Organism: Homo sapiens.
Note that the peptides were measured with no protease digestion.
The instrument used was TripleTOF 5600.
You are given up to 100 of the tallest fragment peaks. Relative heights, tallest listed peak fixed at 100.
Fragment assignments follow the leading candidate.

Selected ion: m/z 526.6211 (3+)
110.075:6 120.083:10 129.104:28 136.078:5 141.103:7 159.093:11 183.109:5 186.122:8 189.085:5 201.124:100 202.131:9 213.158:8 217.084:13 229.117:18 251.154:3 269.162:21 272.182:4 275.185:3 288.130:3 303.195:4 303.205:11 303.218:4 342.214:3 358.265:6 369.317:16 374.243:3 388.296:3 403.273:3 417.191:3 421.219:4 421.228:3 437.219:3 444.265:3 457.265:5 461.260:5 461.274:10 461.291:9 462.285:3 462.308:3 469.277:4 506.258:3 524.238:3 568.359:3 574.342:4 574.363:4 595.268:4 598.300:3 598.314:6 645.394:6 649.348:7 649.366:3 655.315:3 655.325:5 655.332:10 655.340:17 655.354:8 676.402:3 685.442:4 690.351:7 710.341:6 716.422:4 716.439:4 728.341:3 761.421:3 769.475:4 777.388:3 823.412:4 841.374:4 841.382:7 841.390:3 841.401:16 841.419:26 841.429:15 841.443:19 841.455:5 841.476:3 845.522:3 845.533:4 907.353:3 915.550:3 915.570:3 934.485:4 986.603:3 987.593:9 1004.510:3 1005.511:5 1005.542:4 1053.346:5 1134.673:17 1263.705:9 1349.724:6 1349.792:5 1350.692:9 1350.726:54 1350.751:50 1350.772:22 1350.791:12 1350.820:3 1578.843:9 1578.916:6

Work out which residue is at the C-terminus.
The residue is valine (V).

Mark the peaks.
{"F immonium": 120.083, "a2": 201.124, "b2": 229.117, "y3": 303.205, "internal AAKA": 342.214, "y4": 374.243, "y5": 461.274, "y6": 574.363, "y7": 645.394, "y8": 716.422, "y10": 915.570, "y11": 986.603, "b10": 1004.510, "y14": 1349.724}

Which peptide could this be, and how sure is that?
- DLSEFAAKAALSAGKV (confidence 99%)

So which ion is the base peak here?
The annotation at m/z 201.124 is a2, which stands for the first 2 residues (DL), charge 1+, minus CO.

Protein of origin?
3-ketoacyl-CoA thiolase, mitochondrial (ACAA2, P42765), residues 31 to 46.

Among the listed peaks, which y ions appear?
y3, y4, y5, y6, y7, y8, y10, y11 and y14.